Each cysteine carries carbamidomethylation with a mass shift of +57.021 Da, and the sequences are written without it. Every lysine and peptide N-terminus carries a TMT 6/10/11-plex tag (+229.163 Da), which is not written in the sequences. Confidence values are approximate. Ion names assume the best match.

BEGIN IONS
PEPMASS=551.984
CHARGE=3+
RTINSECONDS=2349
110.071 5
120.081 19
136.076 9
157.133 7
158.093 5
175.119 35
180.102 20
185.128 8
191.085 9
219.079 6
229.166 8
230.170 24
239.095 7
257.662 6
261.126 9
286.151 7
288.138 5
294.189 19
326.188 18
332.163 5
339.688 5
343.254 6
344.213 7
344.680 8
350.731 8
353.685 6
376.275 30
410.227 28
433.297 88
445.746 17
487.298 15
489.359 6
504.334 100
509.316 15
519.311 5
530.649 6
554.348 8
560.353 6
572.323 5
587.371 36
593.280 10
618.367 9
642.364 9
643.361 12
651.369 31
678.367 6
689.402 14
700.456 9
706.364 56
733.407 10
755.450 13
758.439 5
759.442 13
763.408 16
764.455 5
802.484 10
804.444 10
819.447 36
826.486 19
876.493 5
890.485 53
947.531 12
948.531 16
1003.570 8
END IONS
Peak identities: 376.275 y1 +K | 433.297 y2 +G | 504.334 y3 +A | 651.369 y4 +M[+15.9949] | 326.188 y4^2 | 764.455 y5 +L | 593.280 b3 +M[+15.9949]ES | 706.364 b4 +I | 819.447 b5 +L | 890.485 b6 +A | 1003.570 b7 +L | 587.371 y4-64 | 294.189 y4-64^2 | 700.456 y5-64 | 642.364 b4-64 | 755.450 b5-64 | 826.486 b6-64 | 678.367 a4 | 530.649 prec-64^3 | 157.133 int. LA-28 | 185.128 int. LA | 191.085 int. M[+15.9949]A-28 | 219.079 int. M[+15.9949]A | 261.126 int. LM[+15.9949] | 332.163 int. ALM[+15.9949] | 230.170 cleaved tag
Rank 1: M[+15.9949]ESILALM[+15.9949]AGK (0.99)
Calculated monoisotopic mass: 1652.9247 Da; Matched intensity: 61%; Cleavages seen: 8 of 10; Neutral mass: 1652.930 Da

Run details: Sample organism: Oceanidesulfovibrio marinus. Proteins were subjected to digestion with trypsin. Fragmentation was carried out by HCD, with Q Exactive Plus as the instrument.